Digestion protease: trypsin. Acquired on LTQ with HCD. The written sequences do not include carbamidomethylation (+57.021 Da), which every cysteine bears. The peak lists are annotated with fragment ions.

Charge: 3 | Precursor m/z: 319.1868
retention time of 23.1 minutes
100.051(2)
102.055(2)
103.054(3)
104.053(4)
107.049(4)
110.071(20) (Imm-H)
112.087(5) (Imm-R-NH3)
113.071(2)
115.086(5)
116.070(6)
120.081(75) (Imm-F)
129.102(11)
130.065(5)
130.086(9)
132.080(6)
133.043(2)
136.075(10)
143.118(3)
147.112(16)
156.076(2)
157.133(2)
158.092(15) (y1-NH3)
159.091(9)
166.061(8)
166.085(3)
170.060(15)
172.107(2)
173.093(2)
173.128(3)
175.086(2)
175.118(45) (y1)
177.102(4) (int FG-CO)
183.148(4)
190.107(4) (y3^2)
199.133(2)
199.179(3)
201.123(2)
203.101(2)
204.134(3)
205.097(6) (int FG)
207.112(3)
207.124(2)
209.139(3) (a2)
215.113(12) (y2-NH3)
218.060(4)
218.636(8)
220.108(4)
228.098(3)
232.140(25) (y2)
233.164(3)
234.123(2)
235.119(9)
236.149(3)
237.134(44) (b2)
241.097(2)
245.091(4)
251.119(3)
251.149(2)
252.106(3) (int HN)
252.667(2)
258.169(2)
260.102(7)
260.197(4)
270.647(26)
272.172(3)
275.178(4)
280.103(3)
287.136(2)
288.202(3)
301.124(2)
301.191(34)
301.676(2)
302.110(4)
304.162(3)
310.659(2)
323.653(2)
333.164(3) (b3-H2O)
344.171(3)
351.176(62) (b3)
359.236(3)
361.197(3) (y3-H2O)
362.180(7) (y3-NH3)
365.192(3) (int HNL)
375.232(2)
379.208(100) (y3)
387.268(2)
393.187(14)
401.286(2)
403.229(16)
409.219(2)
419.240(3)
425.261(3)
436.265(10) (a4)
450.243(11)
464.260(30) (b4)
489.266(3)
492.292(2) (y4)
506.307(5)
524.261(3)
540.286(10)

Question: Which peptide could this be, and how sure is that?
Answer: VHNLIFGR
Match probability: 0.99
Alternative assignments: none found

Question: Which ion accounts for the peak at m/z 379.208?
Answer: The ion y3 accounts for m/z 379.208: the last 3 residues (FGR), charge 1+.

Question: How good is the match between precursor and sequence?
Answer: Using the theoretical m/z of 319.1873, one obtains an error of -1.4 ppm.

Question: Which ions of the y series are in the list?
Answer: y1, y2, y3 and y4.

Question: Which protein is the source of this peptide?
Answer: Oxysterol-binding protein-related protein 3A (ORP3A, Q9LZM1), residues 229 to 236 (shared; other genes: 4).